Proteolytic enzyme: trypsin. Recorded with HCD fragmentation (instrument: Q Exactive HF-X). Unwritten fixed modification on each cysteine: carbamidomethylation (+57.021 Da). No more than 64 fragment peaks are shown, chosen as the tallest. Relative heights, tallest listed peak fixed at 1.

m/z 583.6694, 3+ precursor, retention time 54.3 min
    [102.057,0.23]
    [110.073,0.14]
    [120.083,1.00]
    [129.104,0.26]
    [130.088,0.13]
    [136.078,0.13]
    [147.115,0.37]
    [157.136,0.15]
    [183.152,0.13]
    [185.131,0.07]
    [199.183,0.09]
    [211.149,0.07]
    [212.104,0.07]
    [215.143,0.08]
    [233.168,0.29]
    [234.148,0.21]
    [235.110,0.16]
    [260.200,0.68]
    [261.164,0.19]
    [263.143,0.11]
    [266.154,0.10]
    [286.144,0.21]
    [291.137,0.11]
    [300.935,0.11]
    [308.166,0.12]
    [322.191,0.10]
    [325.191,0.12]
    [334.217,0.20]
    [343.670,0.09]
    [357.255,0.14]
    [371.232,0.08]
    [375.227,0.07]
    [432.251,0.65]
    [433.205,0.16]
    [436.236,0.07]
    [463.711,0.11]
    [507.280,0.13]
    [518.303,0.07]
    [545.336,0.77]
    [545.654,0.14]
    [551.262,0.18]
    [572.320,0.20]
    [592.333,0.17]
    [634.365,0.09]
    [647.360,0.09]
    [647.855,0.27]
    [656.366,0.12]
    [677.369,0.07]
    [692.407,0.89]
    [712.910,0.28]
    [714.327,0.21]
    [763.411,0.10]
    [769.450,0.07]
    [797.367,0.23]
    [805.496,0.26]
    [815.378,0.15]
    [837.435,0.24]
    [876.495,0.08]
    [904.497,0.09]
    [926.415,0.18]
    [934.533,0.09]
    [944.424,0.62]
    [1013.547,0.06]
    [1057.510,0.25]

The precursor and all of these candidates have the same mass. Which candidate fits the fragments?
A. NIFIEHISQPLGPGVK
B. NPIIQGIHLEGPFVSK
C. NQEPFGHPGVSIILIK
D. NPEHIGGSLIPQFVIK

B, which is NPIIQGIHLEGPFVSK.

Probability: 99%
Assignments: 147.115 -> y_1; 234.148 -> y_2; 634.365 -> y_6; 763.411 -> y_7; 876.495 -> y_8; 1013.547 -> y_9; 507.280 -> y_9 2+; 592.333 -> y_11 2+; 656.366 -> y_12 2+; 712.910 -> y_13 2+; 769.450 -> y_14 2+; 545.654 -> y_15 3+; 212.104 -> b_2; 325.191 -> b_3; 129.104 -> y_1-H2O; 130.088 -> y_1-NH3; 647.360 -> y_12-H2O 2+; 647.855 -> y_12-NH3 2+; 308.166 -> b_3-NH3; 102.057 -> imm E; 110.073 -> imm H; 120.083 -> imm F
Likely also present: ALNHDYTELFIGDIK (3+, m/z 583.64): 185.131 -> b_2; 260.200 -> y_2; 375.227 -> y_3; 432.251 -> y_4; 436.236 -> b_4; 545.336 -> y_5; 551.262 -> b_5; 692.407 -> y_6; 714.327 -> b_6; 805.496 -> y_7; 815.378 -> b_7; 934.533 -> y_8; 944.424 -> b_8; 1057.510 -> b_9